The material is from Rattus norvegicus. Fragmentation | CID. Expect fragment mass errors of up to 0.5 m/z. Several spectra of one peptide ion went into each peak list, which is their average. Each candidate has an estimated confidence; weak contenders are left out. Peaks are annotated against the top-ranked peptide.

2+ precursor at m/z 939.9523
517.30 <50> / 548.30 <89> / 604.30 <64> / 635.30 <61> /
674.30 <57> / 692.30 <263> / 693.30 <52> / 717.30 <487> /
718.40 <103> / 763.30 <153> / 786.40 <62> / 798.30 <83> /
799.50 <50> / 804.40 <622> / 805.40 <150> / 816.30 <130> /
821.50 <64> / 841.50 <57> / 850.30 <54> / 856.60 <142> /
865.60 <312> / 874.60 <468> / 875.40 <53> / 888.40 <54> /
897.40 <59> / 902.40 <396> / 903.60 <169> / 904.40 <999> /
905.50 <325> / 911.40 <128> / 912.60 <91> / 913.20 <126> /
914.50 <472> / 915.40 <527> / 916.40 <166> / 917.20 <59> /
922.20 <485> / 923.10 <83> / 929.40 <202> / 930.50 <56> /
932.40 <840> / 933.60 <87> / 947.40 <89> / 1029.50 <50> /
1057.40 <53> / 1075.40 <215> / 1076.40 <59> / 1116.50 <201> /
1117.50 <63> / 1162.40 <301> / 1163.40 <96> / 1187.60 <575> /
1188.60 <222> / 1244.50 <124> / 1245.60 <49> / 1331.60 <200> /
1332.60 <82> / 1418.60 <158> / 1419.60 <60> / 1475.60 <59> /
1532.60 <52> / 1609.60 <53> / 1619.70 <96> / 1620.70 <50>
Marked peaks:
m/z 548.30: y6
m/z 635.30: y7 +S
m/z 692.30: y8 +G
m/z 763.30: y9 +A
m/z 850.30: y10 +S
m/z 947.40: y11 +P
m/z 1075.40: y12 +Q
m/z 1162.40: y13 +S
m/z 1609.60: y17
m/z 517.30: b4
m/z 604.30: b5 +S
m/z 717.30: b6 +L
m/z 804.40: b7 +S
m/z 932.40: b8 +Q
m/z 1029.50: b9 +P
m/z 1116.50: b10 +S
m/z 1187.60: b11 +A
m/z 1244.50: b12 +G
m/z 1331.60: b13 +S
m/z 1418.60: b14 +S
m/z 1475.60: b15 +G
m/z 1532.60: b16 +G
m/z 1619.70: b17 +S
m/z 874.60: b18 2+ +Q
m/z 674.30: y8-H2O
m/z 929.40: y11-H2O
m/z 1057.40: y12-H2O
m/z 786.40: b7-H2O
m/z 915.40: b8-NH3
m/z 904.40: a8
m/z 693.30: y8 13C
m/z 718.40: b6 13C
m/z 805.40: b7 13C
m/z 916.40: b8-NH3 13C
m/z 930.50: y11-H2O 13C
m/z 933.60: b8 13C
m/z 1076.40: y12 13C
m/z 1117.50: b10 13C
m/z 1163.40: y13 13C
m/z 1188.60: b11 13C
m/z 1245.60: b12 13C
m/z 1332.60: b13 13C
m/z 1419.60: b14 13C
m/z 1620.70: b17 13C
Top hit: RISC[Carbamidomethyl]SLSQPSAGSSGGSQL
Match confidence: near certain
Next best: n/a
PTMs: carbamidomethylation on C4
From protein: Syntaphilin (Snph, B5DF41)
Location: 486-504
Organism: Rattus norvegicus